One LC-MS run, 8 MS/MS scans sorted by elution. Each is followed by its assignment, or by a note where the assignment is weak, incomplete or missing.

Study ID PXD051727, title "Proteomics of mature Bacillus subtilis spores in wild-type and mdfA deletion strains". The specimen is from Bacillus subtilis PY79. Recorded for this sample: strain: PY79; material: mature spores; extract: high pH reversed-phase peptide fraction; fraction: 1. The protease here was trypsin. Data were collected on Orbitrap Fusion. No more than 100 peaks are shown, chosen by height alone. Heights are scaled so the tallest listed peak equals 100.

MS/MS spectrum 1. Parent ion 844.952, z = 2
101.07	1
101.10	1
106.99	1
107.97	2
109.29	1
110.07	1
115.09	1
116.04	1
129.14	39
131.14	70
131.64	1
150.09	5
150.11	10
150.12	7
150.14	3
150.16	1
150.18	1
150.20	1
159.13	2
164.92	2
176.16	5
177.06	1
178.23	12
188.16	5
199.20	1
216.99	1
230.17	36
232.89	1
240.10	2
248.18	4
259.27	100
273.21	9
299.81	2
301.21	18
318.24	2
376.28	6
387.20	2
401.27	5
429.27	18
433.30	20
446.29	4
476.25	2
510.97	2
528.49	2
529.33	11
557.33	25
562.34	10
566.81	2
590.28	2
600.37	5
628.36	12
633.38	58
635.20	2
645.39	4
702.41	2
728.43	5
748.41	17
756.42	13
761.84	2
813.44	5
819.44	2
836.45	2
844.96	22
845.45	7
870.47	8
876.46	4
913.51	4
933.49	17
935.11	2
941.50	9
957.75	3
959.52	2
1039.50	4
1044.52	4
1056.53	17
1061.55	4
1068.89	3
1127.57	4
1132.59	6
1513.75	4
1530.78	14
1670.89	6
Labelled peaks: [(376.28, "y1 +K[TMT6plex]"), (433.30, "y2 +G"), (562.34, "y3 +E"), (633.38, "y4 +A"), (748.41, "y5 +N[Deamidated]"), (819.44, "y6 +A"), (876.46, "y7 +G"), (933.49, "y8 +G"), (1061.55, "y9 +Q"), (1132.59, "y10 +A"), (301.21, "b1 +[TMT6plex]-A"), (429.27, "b2 +Q"), (557.33, "b3 +Q"), (628.36, "b4 +A"), (756.42, "b5 +Q"), (813.44, "b6 +G"), (870.47, "b7 +G"), (941.50, "b8 +A"), (1056.53, "b9 +N[Deamidated]"), (1127.57, "b10 +A"), (1044.52, "y9-NH3"), (1039.50, "b9-NH3"), (273.21, "a1"), (401.27, "a2"), (529.33, "a3"), (600.37, "a4"), (728.43, "a5"), (913.51, "a8"), (836.45, "prec-NH3²⁺"), (844.96, "prec²⁺"), (101.07, "imm Q"), (230.17, "whole tag"), (129.14, "reporter ion"), (131.14, "reporter ion"), (845.45, "prec²⁺ isotope")]
Top hit: [TMT6plex]-AQQAQGGAN[Deamidated]AEGK[TMT6plex] [0.99]
Protein: Chaperone protein DnaK (dnaK, P17820); Measured neutral mass: 1687.889 Da

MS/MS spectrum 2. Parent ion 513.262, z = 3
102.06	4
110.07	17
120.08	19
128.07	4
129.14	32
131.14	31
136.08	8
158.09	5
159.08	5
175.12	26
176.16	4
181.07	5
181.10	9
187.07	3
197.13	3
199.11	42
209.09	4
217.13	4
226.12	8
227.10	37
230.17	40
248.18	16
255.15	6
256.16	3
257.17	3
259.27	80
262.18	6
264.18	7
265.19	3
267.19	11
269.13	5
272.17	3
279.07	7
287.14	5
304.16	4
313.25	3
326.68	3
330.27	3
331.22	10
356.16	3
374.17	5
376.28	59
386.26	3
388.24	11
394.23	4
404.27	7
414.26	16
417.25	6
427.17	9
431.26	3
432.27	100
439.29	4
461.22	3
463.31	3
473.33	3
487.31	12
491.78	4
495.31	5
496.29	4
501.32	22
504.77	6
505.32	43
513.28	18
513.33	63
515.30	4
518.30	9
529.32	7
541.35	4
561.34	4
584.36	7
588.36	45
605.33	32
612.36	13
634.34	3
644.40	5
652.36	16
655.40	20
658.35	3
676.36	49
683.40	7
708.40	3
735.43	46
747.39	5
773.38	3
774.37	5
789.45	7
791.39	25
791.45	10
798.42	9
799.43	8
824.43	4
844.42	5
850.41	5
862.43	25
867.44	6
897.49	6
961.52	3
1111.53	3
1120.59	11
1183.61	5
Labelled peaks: [(175.12, "y1 +R"), (304.16, "y2 +E"), (417.25, "y3 +I"), (518.30, "y4 +T"), (605.33, "y5 +S"), (791.39, "y7 +N[Deamidated]A"), (331.22, "b1 +[TMT6plex]-T"), (432.27, "b2 +T"), (529.32, "b3 +P"), (676.36, "b4 +M[Oxidation]"), (747.39, "b5 +A"), (862.43, "b6 +N[Deamidated]"), (158.09, "y1-NH3"), (287.14, "y2-NH3"), (773.38, "y7-H2O"), (774.37, "y7-NH3"), (414.26, "b2-H2O"), (612.36, "b4-CH4SO"), (683.40, "b5-CH4SO"), (798.42, "b6-CH4SO"), (404.27, "a2"), (501.32, "a3"), (102.06, "imm E"), (230.17, "whole tag"), (129.14, "reporter ion"), (131.14, "reporter ion"), (799.43, "b6-CH4SO isotope")]
Top hit: [TMT6plex]-TTPM[Oxidation]AN[Deamidated]ASTIER [0.35]
Measured neutral mass: 1536.764 Da

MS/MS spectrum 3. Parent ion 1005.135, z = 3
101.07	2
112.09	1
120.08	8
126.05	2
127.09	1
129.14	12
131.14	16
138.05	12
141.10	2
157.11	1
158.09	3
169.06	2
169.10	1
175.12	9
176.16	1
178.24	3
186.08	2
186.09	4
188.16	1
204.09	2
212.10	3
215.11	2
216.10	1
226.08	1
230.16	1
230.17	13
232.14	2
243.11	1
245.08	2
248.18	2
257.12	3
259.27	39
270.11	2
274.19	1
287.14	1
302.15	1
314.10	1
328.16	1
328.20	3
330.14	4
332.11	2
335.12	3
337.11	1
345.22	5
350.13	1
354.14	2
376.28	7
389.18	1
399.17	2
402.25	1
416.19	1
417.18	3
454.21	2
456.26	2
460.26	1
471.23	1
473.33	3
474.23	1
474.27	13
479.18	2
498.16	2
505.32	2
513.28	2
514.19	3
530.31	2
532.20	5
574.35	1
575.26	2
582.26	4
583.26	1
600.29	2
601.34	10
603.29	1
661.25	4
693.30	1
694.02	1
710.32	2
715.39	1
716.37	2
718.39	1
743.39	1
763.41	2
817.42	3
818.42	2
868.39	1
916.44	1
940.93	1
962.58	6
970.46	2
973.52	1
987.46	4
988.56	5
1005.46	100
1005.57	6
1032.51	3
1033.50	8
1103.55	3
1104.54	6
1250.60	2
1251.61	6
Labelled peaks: [(175.12, "y1 +R"), (274.19, "y2 +V"), (402.25, "y3 +Q"), (530.31, "y4 +Q"), (601.34, "y5 +A"), (716.37, "y6 +N[Deamidated]"), (817.42, "y7 +T"), (1033.50, "y9 +SE"), (1104.54, "y10 +A"), (1251.61, "y11 +F"), (157.11, "y1-H2O"), (158.09, "y1-NH3"), (513.28, "y4-NH3"), (101.07, "imm Q"), (112.09, "imm R-NH3"), (120.08, "imm F"), (230.17, "whole tag"), (129.14, "reporter ion"), (131.14, "reporter ion"), (818.42, "y7 isotope")]
Top hit: [TMT6plex]-QN[Deamidated]QQSAAGQGQFGTEFASETN[Deamidated]AQQVR [0.30] or [TMT6plex]-QNQQ[Deamidated]SAAGQGQFGTEFASETN[Deamidated]AQQVR [0.10] or [TMT6plex]-QNQQSAAGQGQ[Deamidated]FGTEFASETN[Deamidated]AQQVR [0.10] or [TMT6plex]-Q[Deamidated]NQQSAAGQGQFGTEFASETN[Deamidated]AQQVR [0.10]
Localization is not certain.
Measured neutral mass: 3012.383 Da

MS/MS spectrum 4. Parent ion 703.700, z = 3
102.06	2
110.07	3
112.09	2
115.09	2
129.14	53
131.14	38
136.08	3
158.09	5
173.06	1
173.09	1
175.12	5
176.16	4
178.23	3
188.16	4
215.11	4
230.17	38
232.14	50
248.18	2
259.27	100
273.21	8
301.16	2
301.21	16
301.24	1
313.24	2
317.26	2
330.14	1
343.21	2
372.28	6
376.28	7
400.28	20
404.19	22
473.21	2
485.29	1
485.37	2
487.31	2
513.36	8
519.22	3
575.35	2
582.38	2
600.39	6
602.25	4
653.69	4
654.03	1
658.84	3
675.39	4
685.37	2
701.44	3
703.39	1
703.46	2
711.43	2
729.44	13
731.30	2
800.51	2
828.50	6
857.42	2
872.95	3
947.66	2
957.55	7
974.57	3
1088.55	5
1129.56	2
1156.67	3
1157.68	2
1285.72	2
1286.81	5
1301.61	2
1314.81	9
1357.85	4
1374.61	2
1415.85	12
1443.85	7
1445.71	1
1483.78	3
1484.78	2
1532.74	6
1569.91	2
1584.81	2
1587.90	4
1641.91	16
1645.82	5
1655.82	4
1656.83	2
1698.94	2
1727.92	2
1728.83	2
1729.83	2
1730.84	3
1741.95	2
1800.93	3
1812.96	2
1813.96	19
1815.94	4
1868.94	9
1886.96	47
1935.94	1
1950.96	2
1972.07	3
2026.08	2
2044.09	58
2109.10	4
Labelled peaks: [(175.12, "y1 +R"), (232.14, "y2 +G"), (404.19, "y4 +GD"), (519.22, "y5 +N[Deamidated]"), (301.21, "b1 +[TMT6plex]-A"), (400.28, "b2 +V"), (513.36, "b3 +I"), (600.39, "b4 +S"), (729.44, "b5 +E"), (828.50, "b6 +V"), (957.55, "b7 +E"), (1314.81, "b8 +K[TMT6plex]"), (1443.85, "b9 +E"), (158.09, "y1-NH3"), (215.11, "y2-NH3"), (330.14, "y3-NH3"), (602.25, "y6-CH4SO"), (731.30, "y7-CH4SO"), (1088.55, "y8-CH4SO"), (1445.71, "y11-CH4SO"), (1532.74, "y12-CH4SO"), (1645.82, "y13-CH4SO"), (582.38, "b4-H2O"), (711.43, "b5-H2O"), (1641.91, "b11-CH4SO"), (1698.94, "b12-CH4SO"), (1813.96, "b13-CH4SO"), (273.21, "a1"), (372.28, "a2"), (485.37, "a3"), (701.44, "a5"), (800.51, "a6"), (1286.81, "a8"), (1415.85, "a9"), (2109.10, "prec"), (102.06, "imm E"), (112.09, "imm R-NH3"), (230.17, "whole tag"), (129.14, "reporter ion"), (131.14, "reporter ion")]
Top hit: [TMT6plex]-AVISEVEK[TMT6plex]EM[Oxidation]N[Deamidated]GDGR [0.90]
Protein: Phosphoglucosamine mutase (glmM, O34824); Measured neutral mass: 2108.078 Da

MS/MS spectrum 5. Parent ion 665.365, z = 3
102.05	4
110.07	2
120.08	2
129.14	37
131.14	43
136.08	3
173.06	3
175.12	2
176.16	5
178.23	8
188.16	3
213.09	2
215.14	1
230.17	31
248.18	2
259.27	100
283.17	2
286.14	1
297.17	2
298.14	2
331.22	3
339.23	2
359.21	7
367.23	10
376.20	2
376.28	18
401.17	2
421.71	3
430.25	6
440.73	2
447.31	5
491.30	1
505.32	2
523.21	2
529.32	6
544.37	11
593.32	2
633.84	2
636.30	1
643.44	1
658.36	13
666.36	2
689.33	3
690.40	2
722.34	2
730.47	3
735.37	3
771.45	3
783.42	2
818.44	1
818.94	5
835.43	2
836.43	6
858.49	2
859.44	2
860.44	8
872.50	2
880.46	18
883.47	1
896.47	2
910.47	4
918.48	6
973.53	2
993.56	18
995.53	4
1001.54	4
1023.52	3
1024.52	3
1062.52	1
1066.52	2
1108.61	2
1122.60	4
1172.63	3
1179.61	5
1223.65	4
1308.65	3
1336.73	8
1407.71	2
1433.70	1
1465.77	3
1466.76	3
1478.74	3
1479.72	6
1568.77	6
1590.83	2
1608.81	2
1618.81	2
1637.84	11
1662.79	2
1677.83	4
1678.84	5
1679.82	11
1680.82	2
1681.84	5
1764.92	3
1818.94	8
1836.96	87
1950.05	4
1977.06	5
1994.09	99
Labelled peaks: none made
Top hit: unidentified
Measured neutral mass: 1993.073 Da

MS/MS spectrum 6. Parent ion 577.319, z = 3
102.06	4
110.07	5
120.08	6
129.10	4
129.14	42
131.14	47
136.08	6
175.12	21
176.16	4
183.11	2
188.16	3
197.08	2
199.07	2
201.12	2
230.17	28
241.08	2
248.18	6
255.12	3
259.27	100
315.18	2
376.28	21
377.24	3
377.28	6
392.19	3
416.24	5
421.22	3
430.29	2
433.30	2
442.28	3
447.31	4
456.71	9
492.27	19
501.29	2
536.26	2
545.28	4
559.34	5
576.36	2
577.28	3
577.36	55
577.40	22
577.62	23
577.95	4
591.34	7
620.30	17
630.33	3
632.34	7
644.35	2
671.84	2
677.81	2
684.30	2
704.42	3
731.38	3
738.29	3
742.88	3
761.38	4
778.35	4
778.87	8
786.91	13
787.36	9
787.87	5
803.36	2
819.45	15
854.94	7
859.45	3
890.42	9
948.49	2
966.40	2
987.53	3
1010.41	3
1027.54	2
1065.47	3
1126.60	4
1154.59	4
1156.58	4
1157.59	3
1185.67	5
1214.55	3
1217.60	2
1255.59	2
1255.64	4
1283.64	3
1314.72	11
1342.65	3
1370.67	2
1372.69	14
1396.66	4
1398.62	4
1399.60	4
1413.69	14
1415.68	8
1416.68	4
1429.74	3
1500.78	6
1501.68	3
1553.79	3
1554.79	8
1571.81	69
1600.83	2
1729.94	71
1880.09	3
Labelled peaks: [(376.28, "y1 +K[TMT6plex]"), (447.31, "y2 +A"), (987.53, "y6"), (1185.67, "y8 +VV"), (1314.72, "y9 +E"), (1429.74, "y10 +D"), (416.24, "b2 +[TMT6plex]-AD"), (545.28, "b3 +E"), (644.35, "b4 +V"), (1154.59, "b8"), (1283.64, "b9 +E"), (430.29, "y2-NH3"), (1126.60, "a8"), (1255.64, "a9"), (1729.94, "prec"), (102.06, "imm E"), (120.08, "imm F"), (230.17, "whole tag"), (129.14, "reporter ion"), (131.14, "reporter ion"), (377.28, "y1 isotope")]
Top hit: [TMT6plex]-ADEVVLFEEAK[TMT6plex] + a sodium ion in place of a proton (+21.982 Da) (site open) [0.40]
Measured neutral mass: 1728.935 Da

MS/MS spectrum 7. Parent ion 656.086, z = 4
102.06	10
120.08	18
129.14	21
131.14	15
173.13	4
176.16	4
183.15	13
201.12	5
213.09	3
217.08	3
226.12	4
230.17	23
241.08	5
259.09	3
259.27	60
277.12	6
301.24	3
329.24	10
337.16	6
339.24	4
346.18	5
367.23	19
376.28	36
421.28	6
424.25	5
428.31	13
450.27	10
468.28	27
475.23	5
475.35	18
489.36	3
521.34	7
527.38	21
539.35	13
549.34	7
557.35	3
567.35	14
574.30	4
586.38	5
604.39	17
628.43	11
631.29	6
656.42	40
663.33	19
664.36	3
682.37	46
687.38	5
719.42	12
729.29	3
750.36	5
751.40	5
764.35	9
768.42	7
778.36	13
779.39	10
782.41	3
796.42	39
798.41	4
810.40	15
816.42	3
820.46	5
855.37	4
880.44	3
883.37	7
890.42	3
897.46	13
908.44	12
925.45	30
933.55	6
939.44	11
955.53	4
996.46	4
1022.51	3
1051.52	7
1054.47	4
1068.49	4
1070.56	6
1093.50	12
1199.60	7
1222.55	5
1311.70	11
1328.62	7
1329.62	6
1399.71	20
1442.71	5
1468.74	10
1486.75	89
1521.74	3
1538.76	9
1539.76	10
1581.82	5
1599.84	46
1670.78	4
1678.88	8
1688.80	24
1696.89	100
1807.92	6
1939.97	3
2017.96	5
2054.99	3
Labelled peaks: [(376.28, "y1 +K[TMT6plex]"), (475.35, "y2 +V"), (604.39, "y3 +E"), (719.42, "y4 +D"), (820.46, "y5 +T"), (933.55, "y6 +L"), (1199.60, "y8 +E[Cation:Na]D"), (1399.71, "y10 +SL"), (1486.75, "y11 +S"), (1599.84, "y12 +L"), (1696.89, "y13 +P"), (1939.97, "y15 +NE"), (2054.99, "y16 +D"), (367.23, "b1 +[TMT6plex]-H"), (468.28, "b2 +T"), (567.35, "b3 +V"), (682.37, "b4 +D"), (796.42, "b5 +N"), (925.45, "b6 +E"), (1022.51, "b7 +P"), (1688.80, "b13"), (2017.96, "b16 +LTD"), (586.38, "y3-H2O"), (1468.74, "y11-H2O"), (1581.82, "y12-H2O"), (1678.88, "y13-H2O"), (1807.92, "y14-H2O"), (450.27, "b2-H2O"), (549.34, "b3-H2O"), (664.36, "b4-H2O"), (779.39, "b5-NH3"), (908.44, "b6-NH3"), (1670.78, "b13-H2O"), (339.24, "a1"), (539.35, "a3"), (768.42, "a5"), (897.46, "a6"), (173.13, "int(TV-CO)"), (201.12, "int(TV)"), (217.08, "int(TD)"), (102.06, "imm E"), (230.17, "whole tag"), (129.14, "reporter ion"), (131.14, "reporter ion")]
Top hit: [TMT6plex]-HTVDNEPLSSLEDLTDEVK[TMT6plex] with a sodium ion in place of a proton (+21.982 Da); the site is not settled [0.90]
Protein: Iron-sulfur cluster assembly protein SufD (sufD, O32165); Measured neutral mass: 2620.315 Da

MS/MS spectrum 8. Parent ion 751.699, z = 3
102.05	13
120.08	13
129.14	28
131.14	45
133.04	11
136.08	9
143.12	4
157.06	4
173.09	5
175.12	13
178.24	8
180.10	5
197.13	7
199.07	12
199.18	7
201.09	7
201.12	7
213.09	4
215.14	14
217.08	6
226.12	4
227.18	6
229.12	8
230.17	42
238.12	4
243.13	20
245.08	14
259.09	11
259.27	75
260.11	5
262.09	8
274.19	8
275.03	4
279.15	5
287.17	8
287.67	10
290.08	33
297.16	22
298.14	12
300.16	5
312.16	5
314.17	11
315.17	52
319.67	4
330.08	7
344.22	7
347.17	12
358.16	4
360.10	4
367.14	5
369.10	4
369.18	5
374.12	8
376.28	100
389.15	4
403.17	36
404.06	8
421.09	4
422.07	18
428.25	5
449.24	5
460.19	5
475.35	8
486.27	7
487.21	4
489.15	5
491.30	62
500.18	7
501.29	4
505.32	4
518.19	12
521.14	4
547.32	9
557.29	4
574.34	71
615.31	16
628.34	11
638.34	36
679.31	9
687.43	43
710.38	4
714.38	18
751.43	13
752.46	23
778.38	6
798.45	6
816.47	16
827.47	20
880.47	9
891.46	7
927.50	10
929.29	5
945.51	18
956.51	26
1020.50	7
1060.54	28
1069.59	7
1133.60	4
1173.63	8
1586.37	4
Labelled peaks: [(376.28, "y1 +K[TMT6plex]"), (491.30, "y2 +D"), (638.34, "y3 +M[Oxidation]"), (319.67, "y3²⁺"), (880.47, "y5 +EL"), (315.17, "b3 +NSL"), (428.25, "b4 +I"), (557.29, "b5 +E"), (628.34, "b6 +A"), (574.34, "y3-CH4SO"), (287.67, "y3-CH4SO²⁺"), (687.43, "y4-CH4SO"), (816.47, "y5-CH4SO"), (945.51, "y6-CH4SO"), (1060.54, "y7-CH4SO"), (1173.63, "y8-CH4SO"), (297.16, "b3-H2O"), (298.14, "b3-NH3"), (287.17, "a3"), (300.16, "int(EAV)"), (314.17, "int(IEA)"), (358.16, "int(ELD)"), (374.12, "int(DEE)"), (389.15, "int(VC[Carbamidomethyl]E)"), (403.17, "int(C[Carbamidomethyl]EL)"), (460.19, "int(EAVC[Carbamidomethyl])"), (487.21, "int(ELDE)"), (518.19, "int(C[Carbamidomethyl]ELD)"), (102.05, "imm E"), (133.04, "imm C(cam)"), (230.17, "whole tag"), (129.14, "reporter ion"), (131.14, "reporter ion")]
Top hit: NSLIEAVC[Carbamidomethyl]ELDEELM[Oxidation]DK[TMT6plex] [0.99]
Protein: Elongation factor G (fusA, P80868); Measured neutral mass: 2252.075 Da